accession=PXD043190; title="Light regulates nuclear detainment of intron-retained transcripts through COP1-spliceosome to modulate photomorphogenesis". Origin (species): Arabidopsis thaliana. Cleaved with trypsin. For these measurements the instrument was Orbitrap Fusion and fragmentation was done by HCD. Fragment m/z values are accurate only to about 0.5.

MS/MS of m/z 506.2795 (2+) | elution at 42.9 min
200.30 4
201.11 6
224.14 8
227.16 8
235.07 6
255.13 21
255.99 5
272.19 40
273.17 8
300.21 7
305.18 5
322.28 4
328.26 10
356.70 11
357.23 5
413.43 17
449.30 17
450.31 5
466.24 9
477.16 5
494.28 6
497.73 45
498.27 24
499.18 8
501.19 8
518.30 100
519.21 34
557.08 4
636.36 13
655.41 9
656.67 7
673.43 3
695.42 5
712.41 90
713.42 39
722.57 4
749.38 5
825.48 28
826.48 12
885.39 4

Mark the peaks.
322.28 y2
518.30 y4
655.41 y5
328.26 y5^2
712.41 y6
356.70 y6^2
825.48 y7
413.43 y7^2
300.21 b2
357.23 b3
494.28 b4
305.18 y2-17
695.42 y6-17
272.19 a2
466.24 a4
519.21 y4 isotope
713.42 y6 isotope
826.48 y7 isotope

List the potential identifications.
WLGHPVFR
Probability: 0.99

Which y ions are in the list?
y2, y4, y5, y6 and y7.

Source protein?
Photosystem II CP47 reaction center protein (psbB, P56777), residues 340 to 347.